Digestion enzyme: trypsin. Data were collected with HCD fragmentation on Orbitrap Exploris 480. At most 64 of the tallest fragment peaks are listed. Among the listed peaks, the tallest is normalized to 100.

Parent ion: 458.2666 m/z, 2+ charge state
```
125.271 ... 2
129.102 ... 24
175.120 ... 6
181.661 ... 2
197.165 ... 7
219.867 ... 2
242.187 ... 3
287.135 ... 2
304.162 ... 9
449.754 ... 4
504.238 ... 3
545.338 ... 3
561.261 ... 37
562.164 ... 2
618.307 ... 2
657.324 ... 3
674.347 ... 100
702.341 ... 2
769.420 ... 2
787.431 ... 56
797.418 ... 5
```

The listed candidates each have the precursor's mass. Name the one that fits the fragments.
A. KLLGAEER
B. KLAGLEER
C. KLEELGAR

Best fit: A
Series b and y, matched ions: 7 for A, 5 for B and 4 for C.

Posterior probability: 99%
Interpreted peaks:
| m/z | ion |
|---|---|
| 175.120 | y1 |
| 304.162 | y2 |
| 504.238 | y4 |
| 561.261 | y5 |
| 674.347 | y6 |
| 787.431 | y7 |
| 242.187 | b2 |
| 287.135 | y2-NH3 |
| 657.324 | y6-NH3 |
| 769.420 | y7-H2O |
| 449.754 | prec-NH3++ |